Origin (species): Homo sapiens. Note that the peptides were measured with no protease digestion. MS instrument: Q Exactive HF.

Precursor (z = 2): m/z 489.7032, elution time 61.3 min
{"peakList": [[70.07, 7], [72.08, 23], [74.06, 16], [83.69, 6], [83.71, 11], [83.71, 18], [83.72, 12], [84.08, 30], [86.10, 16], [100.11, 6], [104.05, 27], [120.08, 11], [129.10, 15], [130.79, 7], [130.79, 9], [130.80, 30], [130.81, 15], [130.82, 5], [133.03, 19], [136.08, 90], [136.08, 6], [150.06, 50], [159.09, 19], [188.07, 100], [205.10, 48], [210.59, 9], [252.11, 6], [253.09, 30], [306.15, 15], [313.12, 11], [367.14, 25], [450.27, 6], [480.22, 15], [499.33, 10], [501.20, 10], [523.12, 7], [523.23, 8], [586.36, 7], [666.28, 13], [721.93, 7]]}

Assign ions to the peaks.
- 86.10: imm L/I
- 104.05: imm M
- 136.08: imm Y
- 150.06: y1
- 253.09: b2
- 313.12: y2
- 367.14: b3
- 480.22: b4
- 666.28: b6

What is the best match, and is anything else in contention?
DHNIADYM
Probability: 99%
Alternatives: none found

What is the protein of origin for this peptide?
Pre-mRNA-processing-splicing factor 8 (PRPF8, Q6P2Q9), residues 1002 to 1009.